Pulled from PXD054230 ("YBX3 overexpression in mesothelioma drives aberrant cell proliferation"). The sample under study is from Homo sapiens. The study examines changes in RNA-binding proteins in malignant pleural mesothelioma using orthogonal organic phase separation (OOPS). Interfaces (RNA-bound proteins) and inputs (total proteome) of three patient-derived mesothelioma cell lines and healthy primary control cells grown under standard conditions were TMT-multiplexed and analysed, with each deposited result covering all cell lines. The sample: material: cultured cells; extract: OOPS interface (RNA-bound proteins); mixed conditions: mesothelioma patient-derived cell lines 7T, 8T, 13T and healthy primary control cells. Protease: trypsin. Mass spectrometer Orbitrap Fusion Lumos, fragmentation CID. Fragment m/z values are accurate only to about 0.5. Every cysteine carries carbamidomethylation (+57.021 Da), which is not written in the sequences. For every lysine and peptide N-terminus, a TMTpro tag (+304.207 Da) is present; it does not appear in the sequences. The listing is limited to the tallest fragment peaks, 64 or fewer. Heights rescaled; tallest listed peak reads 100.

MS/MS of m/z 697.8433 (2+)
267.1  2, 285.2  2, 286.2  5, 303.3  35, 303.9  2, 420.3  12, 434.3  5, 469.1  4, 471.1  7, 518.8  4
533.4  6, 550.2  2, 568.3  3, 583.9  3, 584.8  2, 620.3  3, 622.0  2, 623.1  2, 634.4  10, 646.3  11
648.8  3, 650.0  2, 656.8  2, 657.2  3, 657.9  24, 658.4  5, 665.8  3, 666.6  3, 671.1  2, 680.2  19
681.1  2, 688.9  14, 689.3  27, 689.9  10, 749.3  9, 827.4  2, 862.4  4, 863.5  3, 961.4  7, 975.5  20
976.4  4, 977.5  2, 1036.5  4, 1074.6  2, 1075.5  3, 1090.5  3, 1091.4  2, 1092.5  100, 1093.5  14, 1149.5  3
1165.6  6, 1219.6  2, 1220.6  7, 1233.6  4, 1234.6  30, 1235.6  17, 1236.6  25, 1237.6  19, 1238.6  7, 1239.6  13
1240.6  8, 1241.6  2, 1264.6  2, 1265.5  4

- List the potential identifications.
  DLSENNDQR (very strong)

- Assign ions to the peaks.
  285.2 is y2-H2O; 286.2 is y2-NH3; 303.3 is y2; 420.3 is b1; 533.4 is b2; 620.3 is b3; 646.3 is y5; 688.9 is precursor-H2O++; 749.3 is b4; 862.4 is y7; 863.5 is b5; 975.5 is y8; 976.4 is y8 13C; 977.5 is b6; 1074.6 is b7-H2O; 1075.5 is b7-NH3; 1092.5 is b7; 1093.5 is b7 13C; 1220.6 is b8